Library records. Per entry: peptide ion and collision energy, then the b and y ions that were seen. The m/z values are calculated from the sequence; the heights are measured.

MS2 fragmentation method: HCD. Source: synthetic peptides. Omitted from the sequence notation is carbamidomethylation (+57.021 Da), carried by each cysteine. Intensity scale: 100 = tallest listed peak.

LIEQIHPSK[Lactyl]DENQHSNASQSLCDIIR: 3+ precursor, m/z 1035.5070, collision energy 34
175.119=89.6 (y1)
227.175=89.2 (b2)
288.203=14.6 (y2)
356.218=25.5 (b3)
401.287=70.5 (y3)
484.277=100.0 (b4)
516.314=11.2 (y4)
597.361=38.1 (b5)
734.420=54.0 (b6)
1233.647=14.1 (b10)
1604.792=20.2 (b13)

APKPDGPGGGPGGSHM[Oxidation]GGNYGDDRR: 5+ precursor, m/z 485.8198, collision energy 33
166.114=78.5 (y2(2+))
169.097=17.3 (b2)
175.119=22.9 (y1)
223.627=100.0 (y3(2+))
297.192=17.5 (b3)
331.220=19.7 (y2)
479.869=18.5 (y13(3+))
498.876=31.2 (y14(3+))
505.226=61.7 (y9(2+))
531.227=76.4 (y15(3+))
550.234=22.0 (y16(3+))
566.293=89.8 (b6)
569.241=21.6 (y17(3+))
578.744=45.9 (y10(2+))
588.249=33.9 (y18(3+))
710.300=21.0 (y22(3+))
719.300=18.4 (y13(2+))
747.811=55.7 (y14(2+))

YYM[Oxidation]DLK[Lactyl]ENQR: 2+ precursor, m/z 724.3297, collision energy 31
175.119=100.0 (y1)
303.178=18.7 (y2)
327.134=37.1 (b2)
417.220=32.2 (y3)
430.235=11.8 (y6(2+))
474.169=14.9 (b3)
516.223=7.1 (b7(2+))
546.263=55.9 (y4)
589.196=21.4 (b4)
642.798=8.8 (y9(2+))
702.280=0.6 (b5)
746.379=89.2 (y5)
859.463=32.6 (y6)
974.490=81.2 (y7)
1121.526=47.3 (y8)
1273.541=0.7 (b9)
1284.589=1.3 (y9)

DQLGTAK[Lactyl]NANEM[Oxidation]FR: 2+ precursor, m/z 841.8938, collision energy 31
175.119=25.0 (y1)
244.093=100.0 (b2)
322.187=4.0 (y2)
357.177=12.3 (b3)
414.198=8.4 (b4)
449.198=5.3 (y7(2+))
469.223=10.2 (y3)
515.246=8.2 (b5)
549.256=10.0 (y8(2+))
586.283=1.1 (b6)
598.265=17.6 (y4)
681.304=1.6 (b12(2+))
712.308=16.4 (y5)
720.351=3.5 (y12(2+))
754.838=5.5 (b13(2+))
783.345=10.2 (y6)
784.380=1.3 (y13(2+))
786.399=5.5 (b7)
897.388=25.2 (y7)
1097.504=31.8 (y8)
1168.542=13.6 (y9)
1269.589=3.8 (y10)
1326.611=11.1 (y11)
1439.695=3.8 (y12)
1508.669=1.0 (b13)

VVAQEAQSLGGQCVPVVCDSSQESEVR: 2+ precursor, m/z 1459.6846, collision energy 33
175.119=20.2 (y1)
199.144=8.1 (b2)
274.187=14.4 (y2)
398.240=6.8 (b4)
490.262=21.6 (y4)
598.320=7.9 (b6)
726.378=9.8 (b7)
813.410=8.4 (b8)
834.395=9.4 (y7)
921.427=44.3 (y8)
1036.454=16.1 (y9)
1196.485=28.6 (y10)
1295.553=31.4 (y11)
1491.674=100.0 (y13)
1590.743=11.8 (y14)
1750.773=9.2 (y15)
1992.875=14.1 (y18)

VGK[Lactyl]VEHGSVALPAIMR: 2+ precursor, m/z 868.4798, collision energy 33
157.097=0.8 (b2)
175.119=14.6 (y1)
306.159=5.3 (y2)
357.213=59.0 (b3)
419.243=3.2 (y3)
456.282=8.2 (b4)
483.256=0.9 (b9(2+))
490.281=2.2 (y4)
518.775=1.3 (b10(2+))
575.317=0.5 (b11(2+))
576.321=26.6 (y11(2+))
585.324=4.9 (b5)
587.333=41.1 (y5)
623.843=1.3 (b12(2+))
640.843=5.6 (y12(2+))
690.377=6.6 (y13(2+))
700.417=12.2 (y6)
722.383=17.3 (b6)
771.455=27.1 (y7)
779.405=7.9 (b7)
781.424=1.4 (b15(2+))
790.435=9.2 (y14(2+))
818.946=12.3 (y15(2+))
866.437=9.0 (b8)
870.523=14.0 (y8)
957.555=24.3 (y9)
965.505=7.2 (b9)
1014.576=100.0 (y10)
1036.542=14.0 (b10)
1149.626=18.2 (b11)
1151.635=52.1 (y11)
1280.678=45.0 (y12)
1317.716=2.7 (b13)
1379.746=13.0 (y13)
1430.800=2.5 (b14)
1561.841=2.3 (b15)
1579.862=0.8 (y14)

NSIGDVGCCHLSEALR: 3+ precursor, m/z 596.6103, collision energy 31
175.119=46.3 (y1)
202.082=61.2 (b2)
288.203=10.5 (y2)
315.166=19.9 (b3)
359.240=13.7 (y3)
372.188=0.5 (b4)
488.283=1.9 (y4)
493.248=12.0 (y8(2+))
573.263=15.1 (y9(2+))
575.315=29.3 (y5)
601.774=36.7 (y10(2+))
643.305=5.0 (b7)
650.774=2.9 (b12(2+))
651.308=28.3 (y11(2+))
688.399=19.1 (y6)
708.822=20.0 (y12(2+))
737.332=100.0 (y13(2+))
793.874=27.5 (y14(2+))
807.356=1.3 (b15(2+))
825.458=13.0 (y7)
837.390=8.4 (y15(2+))
963.366=1.5 (b9)
985.488=5.8 (y8)
1145.519=3.3 (y9)
1202.541=9.9 (y10)
1213.509=2.8 (b11)
1301.609=0.8 (y11)

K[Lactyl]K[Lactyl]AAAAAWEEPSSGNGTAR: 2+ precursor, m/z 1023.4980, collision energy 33
175.119=40.8 (y1)
246.156=8.5 (y2)
401.239=88.5 (b2)
404.225=82.2 (y4)
472.277=100.0 (b3)
543.314=45.3 (b4)
614.351=23.5 (b5)
685.388=26.8 (b6)
756.425=14.7 (b7)
942.504=10.3 (b8)

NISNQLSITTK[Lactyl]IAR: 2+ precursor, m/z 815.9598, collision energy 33
175.119=18.2 (y1)
228.134=32.7 (b2)
246.156=7.0 (y2)
315.166=8.1 (b3)
359.240=5.8 (y3)
429.209=3.3 (b4)
557.268=11.8 (b5)
559.356=6.5 (y4)
660.404=13.8 (y5)
670.352=2.3 (b6)
761.452=37.0 (y6)
874.536=28.0 (y7)
961.568=100.0 (y8)
1074.652=60.5 (y9)
1202.710=19.6 (y10)
1316.753=22.2 (y11)
1403.785=55.3 (y12)

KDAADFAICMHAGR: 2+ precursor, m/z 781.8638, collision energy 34
175.119=100.0 (y1)
244.129=36.3 (b2)
303.178=23.1 (y3)
315.166=42.3 (b3)
386.203=20.3 (b4)
501.230=9.4 (b5)
648.299=14.1 (b6)
719.336=10.3 (b7)

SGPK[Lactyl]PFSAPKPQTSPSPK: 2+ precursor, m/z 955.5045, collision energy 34
147.113=10.5 (y1)
242.114=11.5 (b3)
244.166=23.0 (y2)
428.250=12.2 (y4)
442.230=27.7 (b4)
515.282=4.4 (y5)
539.282=3.8 (b5)
734.893=29.3 (y14(2+))
841.441=55.4 (y8)
844.420=5.0 (b8)
883.478=9.8 (y16(2+))
1066.589=67.8 (y10)
1137.626=18.5 (y11)
1224.658=29.8 (y12)
1371.727=8.8 (y13)
1468.779=100.0 (y14)
1668.896=6.4 (y15)

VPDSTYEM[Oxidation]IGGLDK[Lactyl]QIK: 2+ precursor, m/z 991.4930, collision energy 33
147.113=16.2 (y1)
197.128=14.9 (b2)
260.197=22.4 (y2)
312.155=19.1 (b3)
388.255=9.1 (y3)
399.187=10.9 (b4)
500.235=16.8 (b5)
588.372=44.1 (y4)
663.298=7.0 (b6)
703.398=21.1 (y5)
792.341=12.0 (b7)
816.483=8.2 (y6)
873.504=25.8 (y7)
930.525=100.0 (y8)
939.376=12.3 (b8)
941.959=11.8 (y16(2+))
1043.609=32.5 (y9)
1052.460=6.0 (b9)
1109.482=2.8 (b10)
1166.503=2.6 (b11)
1190.645=15.8 (y10)
1319.688=19.6 (y11)
1394.614=4.0 (b13)
1482.751=12.6 (y12)
1583.799=7.4 (y13)
1670.831=3.5 (y14)
1785.858=3.5 (y15)

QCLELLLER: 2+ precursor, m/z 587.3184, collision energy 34
175.119=69.2 (y1)
289.096=18.0 (b2)
304.162=17.7 (y2)
402.181=3.6 (b3)
417.246=40.6 (y3)
443.274=1.1 (y7(2+))
530.330=58.5 (y4)
531.223=1.9 (b4)
643.414=83.9 (y5)
644.307=1.6 (b5)
772.456=85.1 (y6)
885.540=100.0 (y7)
1045.571=18.4 (y8)